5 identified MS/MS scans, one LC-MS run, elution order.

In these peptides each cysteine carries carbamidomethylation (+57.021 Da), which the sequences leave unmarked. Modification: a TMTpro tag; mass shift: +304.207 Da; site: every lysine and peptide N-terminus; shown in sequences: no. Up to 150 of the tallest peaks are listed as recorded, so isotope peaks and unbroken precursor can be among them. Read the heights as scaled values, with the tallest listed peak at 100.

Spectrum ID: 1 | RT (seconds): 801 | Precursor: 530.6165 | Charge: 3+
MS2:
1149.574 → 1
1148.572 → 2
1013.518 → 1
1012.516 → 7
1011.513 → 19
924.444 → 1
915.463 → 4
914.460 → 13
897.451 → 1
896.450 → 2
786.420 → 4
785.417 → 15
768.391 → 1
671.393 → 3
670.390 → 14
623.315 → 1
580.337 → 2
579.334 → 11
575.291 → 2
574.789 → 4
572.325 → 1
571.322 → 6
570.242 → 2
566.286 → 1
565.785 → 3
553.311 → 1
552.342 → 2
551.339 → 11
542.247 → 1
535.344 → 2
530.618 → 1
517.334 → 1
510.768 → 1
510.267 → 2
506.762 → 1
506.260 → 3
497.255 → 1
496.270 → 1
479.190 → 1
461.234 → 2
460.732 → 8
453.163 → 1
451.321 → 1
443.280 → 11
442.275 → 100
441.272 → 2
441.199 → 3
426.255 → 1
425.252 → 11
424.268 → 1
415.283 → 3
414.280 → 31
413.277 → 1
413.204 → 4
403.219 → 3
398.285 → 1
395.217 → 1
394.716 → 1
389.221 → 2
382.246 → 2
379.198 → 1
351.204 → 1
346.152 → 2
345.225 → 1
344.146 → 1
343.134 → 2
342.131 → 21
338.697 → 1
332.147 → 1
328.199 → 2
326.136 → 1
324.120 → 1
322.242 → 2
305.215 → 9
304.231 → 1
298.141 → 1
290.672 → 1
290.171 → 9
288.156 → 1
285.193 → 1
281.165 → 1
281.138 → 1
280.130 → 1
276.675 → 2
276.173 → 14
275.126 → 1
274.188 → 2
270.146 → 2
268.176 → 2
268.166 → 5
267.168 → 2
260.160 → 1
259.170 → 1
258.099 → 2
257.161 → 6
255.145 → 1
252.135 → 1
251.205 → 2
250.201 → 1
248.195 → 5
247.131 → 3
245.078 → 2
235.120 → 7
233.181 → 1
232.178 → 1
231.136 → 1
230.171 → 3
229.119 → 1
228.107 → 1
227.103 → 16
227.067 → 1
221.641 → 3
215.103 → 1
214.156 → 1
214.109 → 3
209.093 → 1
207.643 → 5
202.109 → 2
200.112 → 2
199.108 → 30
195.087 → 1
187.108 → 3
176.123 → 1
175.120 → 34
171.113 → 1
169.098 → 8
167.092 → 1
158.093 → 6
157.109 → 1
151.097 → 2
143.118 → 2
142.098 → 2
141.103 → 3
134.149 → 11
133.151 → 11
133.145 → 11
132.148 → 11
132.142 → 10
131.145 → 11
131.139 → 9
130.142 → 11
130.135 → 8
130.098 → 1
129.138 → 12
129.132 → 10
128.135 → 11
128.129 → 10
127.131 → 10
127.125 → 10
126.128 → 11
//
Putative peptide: HHPEDVEPAVR
Probability correct: 99%
Mass error: -0.4 ppm
Neutral mass: 1588.828 Da
Labelled peaks: b1 at 442.28, y1 at 175.12, a1 at 414.28, int PE-CO at 199.11, int PED at 342.13, y9 at 1011.51, int PE at 227.10, y7 at 785.42, y6 at 670.39, y8 at 914.46, tag reporter at 129.14, tag reporter at 133.15, tag reporter at 126.13, tag reporter at 128.14, tag reporter at 131.15, b2 at 579.33, b1 13C at 443.28, y4-NH3 at 425.25, tag reporter at 133.15, tag reporter at 132.15, a2 at 551.34, tag reporter at 134.15, tag reporter at 130.14, tag reporter at 132.14, tag reporter at 127.13, tag reporter at 127.13, tag reporter at 129.13, tag reporter at 128.13, b2²⁺ at 290.17, cleaved tag at 305.22, tag reporter at 131.14, tag reporter at 130.14, int PA at 169.10, b5²⁺ at 460.73, y9 13C at 1012.52, int HP at 235.12, y2-NH3 at 257.16, y1-NH3 at 158.09, y5 at 571.32, int PAV at 268.17, y7 13C at 786.42, y8 13C at 915.46, b7²⁺ at 574.79, y9²⁺ at 506.26, int DV-CO at 187.11, int PEDV at 441.20, y6 13C at 671.39, int PA-CO at 141.10, b1²⁺ at 221.64, b4²⁺ at 403.22, b7-H2O²⁺ at 565.79, a1 13C at 415.28, y8-H2O at 896.45, int PEDVE at 570.24, y2 at 274.19, b5²⁺ 13C at 461.23, int PED 13C at 343.13, b7 at 1148.57, int AV-CO at 143.12, b6²⁺ at 510.27, int PE-CO 13C at 200.11, y3-NH3 at 328.20, int ED at 245.08, a2 13C at 552.34, b2 13C at 580.34, b7²⁺ 13C at 575.29, y4-NH3 13C at 426.26, y5-H2O at 553.31, y3 at 345.23, y1 13C at 176.12, int VE at 229.12, y9²⁺ 13C at 506.76, parent³⁺ at 530.62, y9 13C2 at 1013.52, b2²⁺ 13C at 290.67, y5 13C at 572.33, int PE 13C at 228.11, y1-H2O at 157.11, int DV at 215.10, b7-H2O²⁺ 13C at 566.29, int EPA at 298.14, int EDV at 344.15, b7 13C at 1149.57, y9-H2O²⁺ at 497.26, b3²⁺ at 338.70, int PE-H2O at 209.09, int ED-H2O at 227.07, y8-H2O 13C at 897.45, int PED-H2O at 324.12, b2-H2O²⁺ at 281.17, int HPED at 479.19, b8²⁺ at 623.32, int AV at 171.11, y7-NH3 at 768.39, b6²⁺ 13C at 510.77, int EPA-H2O at 280.13, int EDV-H2O at 326.14, y4-H2O at 424.27

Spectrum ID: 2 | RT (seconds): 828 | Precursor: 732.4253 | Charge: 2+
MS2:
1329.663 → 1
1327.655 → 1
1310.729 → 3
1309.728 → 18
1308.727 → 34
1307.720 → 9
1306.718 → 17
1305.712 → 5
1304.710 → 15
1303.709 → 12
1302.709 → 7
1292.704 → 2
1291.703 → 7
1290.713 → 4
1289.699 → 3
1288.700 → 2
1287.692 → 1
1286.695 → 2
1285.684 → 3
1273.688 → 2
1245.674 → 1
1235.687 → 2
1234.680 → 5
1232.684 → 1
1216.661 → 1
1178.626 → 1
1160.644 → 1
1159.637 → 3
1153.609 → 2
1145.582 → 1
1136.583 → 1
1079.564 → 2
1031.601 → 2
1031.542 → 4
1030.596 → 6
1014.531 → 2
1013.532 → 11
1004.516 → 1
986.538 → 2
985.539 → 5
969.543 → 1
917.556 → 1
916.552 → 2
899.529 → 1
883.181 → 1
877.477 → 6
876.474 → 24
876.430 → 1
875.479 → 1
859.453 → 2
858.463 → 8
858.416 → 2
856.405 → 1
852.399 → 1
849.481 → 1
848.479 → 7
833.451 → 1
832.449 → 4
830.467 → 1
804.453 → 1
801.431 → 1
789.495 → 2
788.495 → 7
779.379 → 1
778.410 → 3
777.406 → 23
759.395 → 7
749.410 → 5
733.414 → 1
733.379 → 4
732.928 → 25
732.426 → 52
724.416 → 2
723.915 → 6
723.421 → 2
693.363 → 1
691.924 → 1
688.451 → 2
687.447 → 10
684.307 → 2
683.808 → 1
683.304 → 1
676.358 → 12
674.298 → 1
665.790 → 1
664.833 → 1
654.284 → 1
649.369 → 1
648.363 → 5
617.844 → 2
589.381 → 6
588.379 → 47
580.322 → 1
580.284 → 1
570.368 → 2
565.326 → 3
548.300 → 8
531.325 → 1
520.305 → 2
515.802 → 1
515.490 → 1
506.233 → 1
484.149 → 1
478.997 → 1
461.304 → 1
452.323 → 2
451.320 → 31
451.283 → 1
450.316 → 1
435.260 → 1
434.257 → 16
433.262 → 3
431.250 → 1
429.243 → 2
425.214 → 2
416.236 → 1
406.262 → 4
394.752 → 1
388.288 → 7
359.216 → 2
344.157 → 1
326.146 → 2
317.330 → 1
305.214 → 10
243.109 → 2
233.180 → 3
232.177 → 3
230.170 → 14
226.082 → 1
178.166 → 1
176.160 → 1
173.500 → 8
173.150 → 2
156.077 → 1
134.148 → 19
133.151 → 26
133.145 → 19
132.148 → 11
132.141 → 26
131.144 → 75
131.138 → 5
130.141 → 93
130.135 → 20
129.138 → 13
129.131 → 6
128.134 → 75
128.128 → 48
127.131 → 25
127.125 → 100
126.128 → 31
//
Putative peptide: ENQTVHK
Probability correct: 99%
Mass error: -2.0 ppm
Neutral mass: 1462.836 Da
Labelled peaks: tag reporter at 127.13, tag reporter at 130.14, tag reporter at 131.14, tag reporter at 128.13, parent²⁺ at 732.43, tag reporter at 128.13, y2 at 588.38, y1 at 451.32, tag reporter at 126.13, tag reporter at 133.15, tag reporter at 132.14, parent²⁺ 13C at 732.93, tag reporter at 127.13, b5 at 876.47, b4 at 777.41, tag reporter at 130.14, tag reporter at 133.15, tag reporter at 134.15, b1 at 434.26, tag reporter at 129.14, b3 at 676.36, tag reporter at 132.15, b6 at 1013.53, y3 at 687.45, cleaved tag at 305.21, b5-H2O at 858.46, b2 at 548.30, y4 at 788.50, b4-H2O at 759.40, a5 at 848.48, tag reporter at 129.13, b5 13C at 877.48, y2 13C at 589.38, parent-NH3²⁺ at 723.92, y6 at 1030.60, a4 at 749.41, tag reporter at 131.14, a6 at 985.54, a3 at 648.36, a1 at 406.26, b4 13C at 778.41, y1 13C at 452.32, y3 13C at 688.45, y2-H2O at 570.37, b6 13C at 1014.53, y4 13C at 789.50, parent-H2O²⁺ at 723.42, y5 at 916.55, y6 13C at 1031.60, parent-NH3²⁺ 13C at 724.42, int NQ at 243.11, b5-NH3 at 859.45, a6 13C at 986.54, int NQT-H2O at 326.15, a2 at 520.31, b1 13C at 435.26, y6²⁺ at 515.80, a3 13C at 649.37, y5-NH3 at 899.53, int NQT at 344.16, a5 13C at 849.48, y5 13C at 917.56, y4²⁺ at 394.75

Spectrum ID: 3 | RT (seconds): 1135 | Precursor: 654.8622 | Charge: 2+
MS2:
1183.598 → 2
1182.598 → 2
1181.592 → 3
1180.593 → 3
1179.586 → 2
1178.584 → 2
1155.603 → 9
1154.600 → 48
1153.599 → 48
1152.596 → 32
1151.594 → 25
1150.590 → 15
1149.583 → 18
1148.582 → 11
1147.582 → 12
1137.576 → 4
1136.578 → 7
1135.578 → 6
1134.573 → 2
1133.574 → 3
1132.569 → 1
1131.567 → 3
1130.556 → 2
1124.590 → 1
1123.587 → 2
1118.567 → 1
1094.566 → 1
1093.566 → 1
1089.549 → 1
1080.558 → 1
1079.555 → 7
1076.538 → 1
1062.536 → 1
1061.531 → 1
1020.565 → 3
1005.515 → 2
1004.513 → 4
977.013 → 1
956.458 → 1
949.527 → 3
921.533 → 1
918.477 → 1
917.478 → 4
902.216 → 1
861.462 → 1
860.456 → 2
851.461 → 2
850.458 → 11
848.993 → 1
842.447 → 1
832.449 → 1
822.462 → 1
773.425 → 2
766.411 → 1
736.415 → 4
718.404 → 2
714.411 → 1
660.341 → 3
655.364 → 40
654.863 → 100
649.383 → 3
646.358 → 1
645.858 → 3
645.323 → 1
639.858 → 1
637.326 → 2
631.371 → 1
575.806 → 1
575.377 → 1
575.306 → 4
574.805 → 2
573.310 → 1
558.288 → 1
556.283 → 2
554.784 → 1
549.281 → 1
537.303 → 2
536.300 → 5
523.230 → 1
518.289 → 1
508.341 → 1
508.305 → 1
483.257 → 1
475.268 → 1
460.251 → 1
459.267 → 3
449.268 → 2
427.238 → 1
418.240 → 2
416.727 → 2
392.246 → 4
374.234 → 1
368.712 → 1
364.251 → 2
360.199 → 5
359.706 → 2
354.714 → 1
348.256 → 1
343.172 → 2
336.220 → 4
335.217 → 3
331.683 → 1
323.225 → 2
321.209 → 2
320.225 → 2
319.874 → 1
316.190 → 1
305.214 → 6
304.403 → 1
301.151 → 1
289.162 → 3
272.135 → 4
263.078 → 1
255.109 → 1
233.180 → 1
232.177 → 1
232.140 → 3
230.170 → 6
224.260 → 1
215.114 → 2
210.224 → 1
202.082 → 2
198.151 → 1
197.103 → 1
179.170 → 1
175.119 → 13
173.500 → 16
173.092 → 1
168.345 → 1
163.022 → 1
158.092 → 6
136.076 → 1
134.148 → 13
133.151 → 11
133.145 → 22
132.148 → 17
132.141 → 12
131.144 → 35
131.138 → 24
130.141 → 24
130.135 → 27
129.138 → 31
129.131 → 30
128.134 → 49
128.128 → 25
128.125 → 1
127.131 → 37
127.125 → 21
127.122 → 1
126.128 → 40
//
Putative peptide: SGSLSNVAGGR
Probability correct: 99%
Mass error: -1.5 ppm
Neutral mass: 1307.710 Da
Labelled peaks: parent²⁺ at 654.86, tag reporter at 128.13, tag reporter at 126.13, parent²⁺ 13C at 655.36, tag reporter at 127.13, tag reporter at 131.14, tag reporter at 129.14, tag reporter at 129.13, tag reporter at 130.14, tag reporter at 128.13, tag reporter at 130.14, tag reporter at 131.14, tag reporter at 133.15, tag reporter at 127.13, tag reporter at 132.15, y1 at 175.12, tag reporter at 134.15, tag reporter at 132.14, tag reporter at 133.15, b6 at 850.46, cleaved tag at 305.21, y1-NH3 at 158.09, b3 at 536.30, y4 at 360.20, b1 at 392.25, b5 at 736.42, y10 at 917.48, y3-NH3 at 272.14, b4 at 649.38, y3 at 289.16, y5 at 459.27, b7 at 949.53, y7 at 660.34, y2 at 232.14, parent-H2O²⁺ at 645.86, b8 at 1020.57, y4-NH3 at 343.17, y8 at 773.43, b6 13C at 851.46, y2-NH3 at 215.11, b5-H2O at 718.40, y6-NH3 at 556.28, a1 at 364.25, b2 at 449.27, y9 at 860.46, b3 13C at 537.30, int SNV at 301.15, y6 at 573.31, b6-H2O at 832.45, a7 at 921.53, y10 13C at 918.48, a3 at 508.31, a6 at 822.46, tag reporter at 127.12, b4-H2O at 631.37, b3-H2O at 518.29, parent-H2O²⁺ 13C at 646.36, tag reporter at 128.13, y9-H2O at 842.45, y9 13C at 861.46

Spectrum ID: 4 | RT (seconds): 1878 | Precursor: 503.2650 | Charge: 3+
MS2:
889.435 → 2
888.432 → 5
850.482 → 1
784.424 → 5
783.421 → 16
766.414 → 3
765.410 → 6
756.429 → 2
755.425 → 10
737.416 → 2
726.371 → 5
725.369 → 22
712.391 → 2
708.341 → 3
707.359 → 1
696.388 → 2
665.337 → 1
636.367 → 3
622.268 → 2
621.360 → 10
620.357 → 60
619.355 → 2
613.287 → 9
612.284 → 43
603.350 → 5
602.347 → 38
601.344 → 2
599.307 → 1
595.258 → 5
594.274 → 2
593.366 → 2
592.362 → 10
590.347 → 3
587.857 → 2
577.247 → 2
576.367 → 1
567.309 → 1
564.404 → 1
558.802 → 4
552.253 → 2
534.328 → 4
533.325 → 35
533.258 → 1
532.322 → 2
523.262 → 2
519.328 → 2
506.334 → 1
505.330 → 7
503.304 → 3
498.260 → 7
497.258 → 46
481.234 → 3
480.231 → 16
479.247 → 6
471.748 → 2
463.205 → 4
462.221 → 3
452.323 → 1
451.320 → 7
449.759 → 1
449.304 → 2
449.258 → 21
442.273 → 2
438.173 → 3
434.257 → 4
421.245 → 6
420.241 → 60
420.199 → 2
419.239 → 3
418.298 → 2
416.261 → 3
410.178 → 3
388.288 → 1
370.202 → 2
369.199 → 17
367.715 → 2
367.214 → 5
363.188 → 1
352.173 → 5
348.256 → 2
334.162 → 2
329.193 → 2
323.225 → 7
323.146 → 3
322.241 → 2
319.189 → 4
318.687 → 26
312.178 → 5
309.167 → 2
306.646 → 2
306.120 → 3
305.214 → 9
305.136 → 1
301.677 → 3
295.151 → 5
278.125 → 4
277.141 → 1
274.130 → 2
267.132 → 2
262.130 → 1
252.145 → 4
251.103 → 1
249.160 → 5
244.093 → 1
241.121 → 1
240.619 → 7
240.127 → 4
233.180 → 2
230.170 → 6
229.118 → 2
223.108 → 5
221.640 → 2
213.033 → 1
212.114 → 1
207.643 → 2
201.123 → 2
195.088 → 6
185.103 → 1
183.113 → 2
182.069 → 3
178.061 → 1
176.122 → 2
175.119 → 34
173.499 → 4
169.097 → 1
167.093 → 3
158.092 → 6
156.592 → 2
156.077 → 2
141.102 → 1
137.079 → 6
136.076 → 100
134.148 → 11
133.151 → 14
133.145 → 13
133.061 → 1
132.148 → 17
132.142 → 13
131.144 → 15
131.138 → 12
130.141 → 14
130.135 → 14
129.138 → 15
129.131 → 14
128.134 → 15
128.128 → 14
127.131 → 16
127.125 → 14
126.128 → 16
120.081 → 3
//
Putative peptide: DLSYLDQGHR
Probability correct: 99%
Mass error: -1.3 ppm
Neutral mass: 1506.773 Da
Labelled peaks: imm Y at 136.08, b3 at 620.36, b1 at 420.24, y4 at 497.26, y5 at 612.28, b3-H2O at 602.35, b2 at 533.33, y1 at 175.12, y6 at 725.37, y3 at 369.20, tag reporter at 132.15, tag reporter at 127.13, tag reporter at 126.13, b4 at 783.42, y4-NH3 at 480.23, tag reporter at 129.14, tag reporter at 128.13, tag reporter at 131.14, tag reporter at 130.14, tag reporter at 130.14, tag reporter at 129.13, tag reporter at 128.13, tag reporter at 133.15, tag reporter at 127.13, tag reporter at 133.15, tag reporter at 132.14, tag reporter at 131.14, tag reporter at 134.15, b3 13C at 621.36, a3 at 592.36, a4 at 755.43, y5 13C at 613.29, cleaved tag at 305.21, y4-NH3²⁺ at 240.62, y4 13C at 498.26, a2 at 505.33, int GH at 195.09, b4-H2O at 765.41, b1 13C at 421.25, imm Y 13C at 137.08, y1-NH3 at 158.09, y4-H2O at 479.25, y7 at 888.43, b3-H2O 13C at 603.35, y3-NH3 at 352.17, y2 at 312.18, y5-NH3 at 595.26, y2-NH3 at 295.15, y6 13C at 726.37, b4 13C at 784.42, int SY-CO at 223.11, b2 13C at 534.33, int QGH at 323.15, int DQGH at 438.17, y4-NH3 13C at 481.23, b4-H2O 13C at 766.41, int GH-CO at 167.09, y6-NH3 at 708.34, y7 13C at 889.44, int LD at 229.12, a4 13C at 756.43, y2²⁺ at 156.59, int LS at 201.12, y5-H2O at 594.27, y3 13C at 370.20, y1 13C at 176.12, int LS-H2O at 183.11, a3 13C at 593.37, y5²⁺ at 306.65, y3²⁺ at 185.10, int DQ at 244.09, y6-H2O at 707.36, y4-NH3²⁺ 13C at 241.12, a2 13C at 506.33, y6²⁺ at 363.19, int SY at 251.10

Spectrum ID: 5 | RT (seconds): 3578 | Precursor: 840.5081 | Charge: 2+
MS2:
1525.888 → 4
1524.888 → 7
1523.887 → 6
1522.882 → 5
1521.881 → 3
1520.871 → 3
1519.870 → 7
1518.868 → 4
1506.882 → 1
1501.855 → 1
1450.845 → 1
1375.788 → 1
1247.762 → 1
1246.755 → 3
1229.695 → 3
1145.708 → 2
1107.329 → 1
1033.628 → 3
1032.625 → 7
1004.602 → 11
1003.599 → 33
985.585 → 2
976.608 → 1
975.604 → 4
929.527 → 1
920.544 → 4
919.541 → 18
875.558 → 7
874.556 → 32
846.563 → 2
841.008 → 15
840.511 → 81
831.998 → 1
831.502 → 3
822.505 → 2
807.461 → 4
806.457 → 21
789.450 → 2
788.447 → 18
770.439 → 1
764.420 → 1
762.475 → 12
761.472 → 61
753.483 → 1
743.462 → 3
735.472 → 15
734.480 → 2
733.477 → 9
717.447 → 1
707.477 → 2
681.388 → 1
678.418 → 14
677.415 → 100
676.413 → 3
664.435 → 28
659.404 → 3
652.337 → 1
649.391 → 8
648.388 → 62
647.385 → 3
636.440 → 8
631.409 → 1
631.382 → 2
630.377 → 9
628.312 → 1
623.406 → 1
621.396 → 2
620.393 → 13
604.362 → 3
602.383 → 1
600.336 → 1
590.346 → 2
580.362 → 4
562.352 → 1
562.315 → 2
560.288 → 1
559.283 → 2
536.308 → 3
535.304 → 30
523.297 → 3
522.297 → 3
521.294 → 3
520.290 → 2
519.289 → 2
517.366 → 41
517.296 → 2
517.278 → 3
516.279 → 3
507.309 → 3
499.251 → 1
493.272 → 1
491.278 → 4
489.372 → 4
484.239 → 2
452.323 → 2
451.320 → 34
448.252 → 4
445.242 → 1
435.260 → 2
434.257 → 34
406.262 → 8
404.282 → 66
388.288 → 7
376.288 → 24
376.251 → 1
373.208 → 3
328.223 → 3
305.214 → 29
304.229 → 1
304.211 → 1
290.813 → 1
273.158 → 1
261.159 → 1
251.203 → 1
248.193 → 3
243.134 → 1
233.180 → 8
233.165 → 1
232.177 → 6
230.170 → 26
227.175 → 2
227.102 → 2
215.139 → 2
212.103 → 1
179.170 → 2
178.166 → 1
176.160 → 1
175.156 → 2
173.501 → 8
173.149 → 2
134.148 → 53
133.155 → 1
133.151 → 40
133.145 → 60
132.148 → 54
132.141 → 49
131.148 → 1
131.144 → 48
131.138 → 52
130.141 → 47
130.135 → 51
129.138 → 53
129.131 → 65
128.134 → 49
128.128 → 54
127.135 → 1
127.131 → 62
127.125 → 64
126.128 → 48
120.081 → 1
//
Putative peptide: ETLIIEPEK
Probability correct: 99%
Mass error: +0.8 ppm
Neutral mass: 1679.002 Da
Labelled peaks: y3 at 677.42, parent²⁺ at 840.51, tag reporter at 129.13, tag reporter at 127.13, b3 at 648.39, tag reporter at 127.13, b4 at 761.47, tag reporter at 133.15, tag reporter at 132.15, tag reporter at 128.13, tag reporter at 134.15, tag reporter at 129.14, tag reporter at 131.14, tag reporter at 130.14, tag reporter at 128.13, tag reporter at 132.14, tag reporter at 126.13, tag reporter at 131.14, tag reporter at 130.14, tag reporter at 133.15, y1 at 451.32, b1 at 434.26, b6 at 1003.60, b5 at 874.56, b2 at 535.30, cleaved tag at 305.21, y4 at 806.46, y4-H2O at 788.45, y5 at 919.54, parent²⁺ 13C at 841.01, y3 13C at 678.42, a3 at 620.39, b4 13C at 762.48, b6 13C at 1004.60, a4 at 733.48, b3-H2O at 630.38, b3 13C at 649.39, a1 at 406.26, b5 13C at 875.56, y6 at 1032.63, y4 13C at 807.46, y2 at 580.36, a6 at 975.60, y5 13C at 920.54, b2 13C at 536.31, a2 at 507.31, y3-H2O at 659.40, int TLI at 328.22, y8 at 1246.76, b4-H2O at 743.46, y6 13C at 1033.63, parent-H2O²⁺ at 831.50, b8 at 1229.70, y1 13C at 452.32, int TL at 215.14, a5 at 846.56, b1 13C at 435.26, y4-H2O 13C at 789.45, int EP at 227.10, a4 13C at 734.48, b6-H2O at 985.59, y7 at 1145.71, a3 13C at 621.40, int LI at 227.18, b2-H2O at 517.30, b3-H2O 13C at 631.38, y2-H2O at 562.35, int IE at 243.13, parent-H2O²⁺ 13C at 832.00, a6 13C at 976.61, tag reporter at 127.14, y8 13C at 1247.76, tag reporter at 133.16, tag reporter at 131.15

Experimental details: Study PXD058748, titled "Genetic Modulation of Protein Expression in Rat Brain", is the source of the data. Sample: Rattus norvegicus. Experimental condition: material: whole brain. Proteins were digested with trypsin. Instrument = Orbitrap Fusion; fragmentation = HCD.